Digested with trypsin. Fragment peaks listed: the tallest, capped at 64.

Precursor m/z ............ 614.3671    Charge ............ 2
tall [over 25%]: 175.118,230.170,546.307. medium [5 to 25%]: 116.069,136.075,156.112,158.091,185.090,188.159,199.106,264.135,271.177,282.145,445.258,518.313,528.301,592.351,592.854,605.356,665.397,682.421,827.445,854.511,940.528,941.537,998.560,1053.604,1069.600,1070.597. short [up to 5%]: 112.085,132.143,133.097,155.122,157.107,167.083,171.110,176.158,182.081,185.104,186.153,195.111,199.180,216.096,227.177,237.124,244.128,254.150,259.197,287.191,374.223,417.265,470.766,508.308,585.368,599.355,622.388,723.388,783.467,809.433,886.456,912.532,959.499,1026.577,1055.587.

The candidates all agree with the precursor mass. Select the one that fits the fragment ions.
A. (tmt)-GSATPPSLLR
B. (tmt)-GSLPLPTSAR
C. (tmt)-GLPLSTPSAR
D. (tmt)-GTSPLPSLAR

(tmt)-GSATPPSLLR, choice A. Looking at matched b and y ions, we get 13 for A, 6 for B, 4 for C and 4 for D.

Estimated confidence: almost certain
Annotated peaks: 175.118 = y1, 546.307 = b4, 230.170 = tag ion, 682.421 = y6, 158.091 = y1-NH3, 271.177 = y2-NH3, 941.537 = y9, 665.397 = y6-NH3, 827.445 = b7, 445.258 = b3, 1053.604 = b9, 528.301 = b4-H2O, 605.356 = precursor-H2O++, 940.528 = b8, 854.511 = y8, 264.135 = internal-PPS-H2O, 282.145 = internal-PPS, 518.313 = a4, 185.090 = internal-PS, 199.106 = internal-TP, 199.180 = internal-LL-CO, 783.467 = y7, 809.433 = b7-H2O, 417.265 = a3, 259.197 = a1, 374.223 = b2, 287.191 = b1, 171.110 = internal-TP-CO, 157.107 = y1-H2O, 508.308 = internal-PPSLL, 912.532 = a8, 227.177 = internal-LL, 585.368 = y5, 195.111 = internal-PP, 112.085 = immonium R-NH3